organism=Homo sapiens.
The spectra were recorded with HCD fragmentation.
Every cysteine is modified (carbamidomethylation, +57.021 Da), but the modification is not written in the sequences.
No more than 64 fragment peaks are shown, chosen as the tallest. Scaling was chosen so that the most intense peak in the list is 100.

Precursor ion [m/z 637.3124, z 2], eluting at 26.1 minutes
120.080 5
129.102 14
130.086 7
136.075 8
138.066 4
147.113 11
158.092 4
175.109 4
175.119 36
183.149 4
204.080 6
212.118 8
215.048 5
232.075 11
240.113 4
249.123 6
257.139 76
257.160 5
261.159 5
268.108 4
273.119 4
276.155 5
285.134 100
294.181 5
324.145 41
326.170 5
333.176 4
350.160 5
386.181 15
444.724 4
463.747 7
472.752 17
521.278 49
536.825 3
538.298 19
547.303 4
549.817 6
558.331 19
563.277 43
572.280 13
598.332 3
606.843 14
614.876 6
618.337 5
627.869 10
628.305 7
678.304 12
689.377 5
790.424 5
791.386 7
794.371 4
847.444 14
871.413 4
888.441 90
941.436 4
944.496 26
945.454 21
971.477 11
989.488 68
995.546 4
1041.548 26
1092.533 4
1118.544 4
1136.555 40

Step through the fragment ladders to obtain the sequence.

Taking the precursor at m/z 637.3124 with its charge of 2+, we get a neutral mass of 1272.610 Da.

Take water plus a proton (19.018) as the start and read the y series from the C-terminus:
y1 175.119: +156.101 = R
y? 563.277: +388.158 = unidentified residues
y? 678.304: +115.027 = D
y? 791.386: +113.082 = L/I
y? 888.441: +97.055 = P
y? 989.488: +101.047 = T
y? 1136.555: +147.067 = F
From the last y ion to the intact peptide (MH+): 137.06 = H

Take a proton (1.007) as the start and read the b series from the N-terminus:
b2 285.134: +284.127 = tentatively F + H, order unknown
b3 386.181: +101.047 = T

These steps get as far as HFTPLD(388.158 Da)R, leaving the gaps open. I and L are not distinguished.

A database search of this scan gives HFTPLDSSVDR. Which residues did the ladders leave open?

SSVD weighs 388.159, for the gap of 388.158.
Its calculated mass is 1272.610 Da, and the precursor gives 1272.610.

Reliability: 99%
Assigned peaks: 175.12: y1; 563.28: y5; 678.30: y6; 791.39: y7; 888.44: y8; 444.72: y8 2+; 989.49: y9; 1136.56: y10; 285.13: b2; 386.18: b3; 158.09: y1-NH3; 273.12: y2-NH3; 871.41: y8-NH3; 971.48: y9-H2O; 1118.54: y10-H2O; 257.14: a2; 628.31: prec-H2O 2+; 249.12: int. FT; 326.17: int. PLD; 120.08: Imm-F